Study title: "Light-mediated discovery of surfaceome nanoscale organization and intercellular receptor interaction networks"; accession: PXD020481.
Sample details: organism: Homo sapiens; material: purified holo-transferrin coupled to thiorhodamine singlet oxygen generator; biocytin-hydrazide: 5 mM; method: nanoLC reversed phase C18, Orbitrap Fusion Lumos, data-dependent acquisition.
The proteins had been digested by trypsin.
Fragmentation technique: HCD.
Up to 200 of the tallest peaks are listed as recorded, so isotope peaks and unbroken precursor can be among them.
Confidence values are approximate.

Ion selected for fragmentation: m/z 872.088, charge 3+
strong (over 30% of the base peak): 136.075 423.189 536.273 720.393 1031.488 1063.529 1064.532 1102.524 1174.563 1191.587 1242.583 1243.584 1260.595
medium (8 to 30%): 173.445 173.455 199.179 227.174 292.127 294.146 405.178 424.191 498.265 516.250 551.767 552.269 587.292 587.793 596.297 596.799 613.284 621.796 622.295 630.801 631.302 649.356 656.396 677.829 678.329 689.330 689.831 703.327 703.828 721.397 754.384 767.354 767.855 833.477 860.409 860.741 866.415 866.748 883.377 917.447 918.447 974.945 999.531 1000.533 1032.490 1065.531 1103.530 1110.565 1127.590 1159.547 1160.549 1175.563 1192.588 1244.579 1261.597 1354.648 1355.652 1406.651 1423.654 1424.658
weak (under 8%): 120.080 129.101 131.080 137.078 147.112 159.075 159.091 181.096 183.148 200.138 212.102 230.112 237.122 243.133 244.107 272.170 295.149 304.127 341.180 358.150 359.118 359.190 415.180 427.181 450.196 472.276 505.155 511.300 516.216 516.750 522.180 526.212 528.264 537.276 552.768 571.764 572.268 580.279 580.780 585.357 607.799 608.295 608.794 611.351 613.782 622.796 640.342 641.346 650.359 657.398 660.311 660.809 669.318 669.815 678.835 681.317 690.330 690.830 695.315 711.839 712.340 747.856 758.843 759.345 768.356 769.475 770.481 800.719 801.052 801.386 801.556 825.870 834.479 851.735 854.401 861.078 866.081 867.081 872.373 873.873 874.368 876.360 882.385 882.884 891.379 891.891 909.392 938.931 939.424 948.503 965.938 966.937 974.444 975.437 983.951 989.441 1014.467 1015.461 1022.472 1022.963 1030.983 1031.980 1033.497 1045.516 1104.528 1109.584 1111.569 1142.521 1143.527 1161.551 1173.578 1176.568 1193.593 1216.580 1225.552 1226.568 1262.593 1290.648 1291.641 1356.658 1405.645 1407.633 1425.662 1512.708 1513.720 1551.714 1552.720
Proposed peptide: IIFHENYNAGTYQN[Deamidated]DIALIEM[Oxidation]K 0.99
Explained intensity: 81%
Protein: Complement factor I (CFI, P05156)
Location: 415-436
Protein's organism: Homo sapiens
Peaks accounted for:
- y1, 147.112
- y2, 294.146
- y3, 423.189
- y4, 536.273
- y5, 649.356
- y6, 720.393
- y7, 833.477
- y8, 948.503
- y9, 1063.529
- y10, 1191.587
- y10^2, 596.297
- y11, 1354.648
- y11^2, 677.829
- y13, 1512.708
- b2, 227.174
- b4, 511.300
- b5, 640.342
- b6, 754.384
- b7, 917.447
- b8, 1031.488
- b8^2, 516.250
- b9, 1102.524
- b9^2, 551.767
- b10, 1159.547
- b10^2, 580.279
- b11, 1260.595
- b11^2, 630.801
- b12, 1423.654
- b13, 1551.714
- b15^2, 891.379
- y1-18, 129.101
- y3-64, 359.190
- y3-18, 405.178
- y4-64, 472.276
- y5-64, 585.357
- y6-64, 656.396
- y7-64, 769.475
- y9-64, 999.531
- y9-18, 1045.516
- y10-64, 1127.590
- y10-18, 1173.578
- y10-17, 1174.563
- y10-18^2, 587.292
- y11-64, 1290.648
- y11-17^2, 669.318
- y13-18^2, 747.856
- b8-17, 1014.467
- b10-17, 1142.521
- b10-17^2, 571.764
- b11-18, 1242.583
- b11-18^2, 621.796
- b12-18, 1405.645
- b12-18^2, 703.327
- b13-18^2, 767.354
- b13-17^2, 767.855
- b15-18^2, 882.385
- b16-18^2, 938.931
- b16-17^2, 939.424
- b17-18^2, 974.444
- b18-18^2, 1030.983
- a2, 199.179
- precursor-18^3, 866.081
- precursor-17^3, 866.415
- int GT-28, 131.080
- int GT, 159.075
- int AGT-18, 212.102
- int AGT, 230.112
- int IE, 243.133
- int YQ, 292.127
- int QN[Deamidated]D, 359.118
- int N[Deamidated]DIA, 415.180
- int GTYQ, 450.196
- int YQN[Deamidated]D, 522.180
- imm F, 120.080
- imm Y, 136.075
- imm Y isotope, 137.078
- y2 isotope, 295.149
- y3 isotope, 424.191
- b8^2 isotope, 516.750
- y4 isotope, 537.276
- b9^2 isotope, 552.269
- b9^2 2nd isotope, 552.768
- b10-17^2 isotope, 572.268
- b10^2 isotope, 580.780
- y10-18^2 isotope, 587.793
- y10^2 isotope, 596.799
- b11-18^2 isotope, 622.295
- b11-18^2 2nd isotope, 622.796
- b11^2 isotope, 631.302
- b5 isotope, 641.346
- y5 isotope, 650.359
- y6-64 isotope, 657.398
- y11-17^2 isotope, 669.815
- y11^2 isotope, 678.329
- y11^2 2nd isotope, 678.835
- b12-18^2 isotope, 703.828
- y6 isotope, 721.397
- b13-17^2 isotope, 768.356
- y7-64 isotope, 770.481
- y7 isotope, 834.479
- precursor-17^3 isotope, 866.748
- precursor-17^3 2nd isotope, 867.081
- b15-18^2 isotope, 882.884
- b7 isotope, 918.447
- b17-18^2 isotope, 974.945
- y9-64 isotope, 1000.533
- b8 isotope, 1032.490
- b8 2nd isotope, 1033.497
- y9 isotope, 1064.532
- y9 2nd isotope, 1065.531
- b9 isotope, 1103.530
- b9 2nd isotope, 1104.528
- b10-17 isotope, 1143.527
- b10 isotope, 1160.549
- b10 2nd isotope, 1161.551
- y10-17 isotope, 1175.563
- y10-17 2nd isotope, 1176.568
- y10 isotope, 1192.588
- y10 2nd isotope, 1193.593
- b11-18 isotope, 1243.584
- b11-18 2nd isotope, 1244.579
- b11 isotope, 1261.597
- b11 2nd isotope, 1262.593
- y11-64 isotope, 1291.641
- y11 isotope, 1355.652
- y11 2nd isotope, 1356.658
- b12-18 isotope, 1406.651
- b12 isotope, 1424.658
- b12 2nd isotope, 1425.662
- y13 isotope, 1513.720
- b13 isotope, 1552.720